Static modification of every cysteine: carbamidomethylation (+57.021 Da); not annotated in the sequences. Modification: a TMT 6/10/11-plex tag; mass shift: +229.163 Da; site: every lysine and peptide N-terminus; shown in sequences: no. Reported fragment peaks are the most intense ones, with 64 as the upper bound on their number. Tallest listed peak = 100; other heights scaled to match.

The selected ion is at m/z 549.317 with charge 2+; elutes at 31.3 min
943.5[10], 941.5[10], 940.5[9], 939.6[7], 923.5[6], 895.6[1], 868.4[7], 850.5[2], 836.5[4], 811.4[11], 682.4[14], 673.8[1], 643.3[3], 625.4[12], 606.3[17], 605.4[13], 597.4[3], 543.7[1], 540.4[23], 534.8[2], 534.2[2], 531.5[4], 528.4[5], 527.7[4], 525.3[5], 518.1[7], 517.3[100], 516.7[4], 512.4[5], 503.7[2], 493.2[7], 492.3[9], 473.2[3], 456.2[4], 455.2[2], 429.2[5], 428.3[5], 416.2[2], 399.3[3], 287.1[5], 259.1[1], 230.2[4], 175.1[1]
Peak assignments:
  175.1 y1 +R
  416.2 y4 +PGS
  473.2 y5 +G
  643.3 y7 +GL
  811.4 y9 +PA
  287.1 b1 +G
  512.4 b4 +PAG
  625.4 b5 +L
  682.4 b6 +G
  836.5 b8 +PG
  923.5 b9 +S
  399.3 y4-NH3
  456.2 y5-NH3
  597.4 a5
  540.4 precursor-H2O²⁺
Best candidate: GPAGLGPGSR (0.99)
Theoretical neutral mass: 1096.6192 Da; Share of listed intensity explained: 29%; Bonds covered: 7 of 9; Protein match: Protein DENND6A (DENND6A, Q8IWF6); Protein positions: 5-14; Taxon: Homo sapiens; Measured neutral mass: 1096.619 Da; Order not fixed by the main ion series: P2-A3, P7-G8

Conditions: Sampled organism(s): Homo sapiens. Sample conditions: fraction: 18. Digestion of the proteins employed trypsin. Instrument: Orbitrap Fusion Lumos, CID. Fragment m/z values are accurate only to about 0.5.